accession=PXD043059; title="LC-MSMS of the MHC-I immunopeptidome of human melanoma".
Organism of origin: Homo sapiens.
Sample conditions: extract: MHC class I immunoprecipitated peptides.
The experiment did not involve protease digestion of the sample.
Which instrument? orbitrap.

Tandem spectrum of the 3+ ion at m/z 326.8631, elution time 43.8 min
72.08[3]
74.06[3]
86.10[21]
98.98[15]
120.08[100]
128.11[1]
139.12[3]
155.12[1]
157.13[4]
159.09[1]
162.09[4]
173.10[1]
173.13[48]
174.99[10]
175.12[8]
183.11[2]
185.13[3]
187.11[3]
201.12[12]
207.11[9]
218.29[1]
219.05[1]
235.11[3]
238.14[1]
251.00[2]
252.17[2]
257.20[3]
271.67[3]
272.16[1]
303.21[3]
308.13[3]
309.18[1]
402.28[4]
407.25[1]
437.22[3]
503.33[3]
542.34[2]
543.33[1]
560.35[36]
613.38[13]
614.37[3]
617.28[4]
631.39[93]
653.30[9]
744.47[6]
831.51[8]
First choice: FSIAGTVKR
Match confidence: high, 99%
Theoretical neutral mass: 977.5658 Da | Protein match: Myelin expression factor 2 (MYEF2, Q9P2K5) | Protein's organism: Homo sapiens | Residues the ladder does not order: none
Peak labels:
mz,ion
72.08,immonium V
74.06,immonium T
86.10,immonium L/I
120.08,immonium F
157.13,IA-CO internal
173.13,SI-CO internal
175.12,y1
183.11,SI-H2O internal
185.13,IA internal
201.12,SI internal
207.11,a2
235.11,b2
252.17,y4^2
271.67,y5-H2O^2
272.16,y5-NH3^2
303.21,y2
402.28,y3
407.25,y8-H2O^2
503.33,y4
542.34,y5-H2O
543.33,y5-NH3
560.35,y5
613.38,y6-H2O
614.37,y6-NH3
631.39,y6
744.47,y7
831.51,y8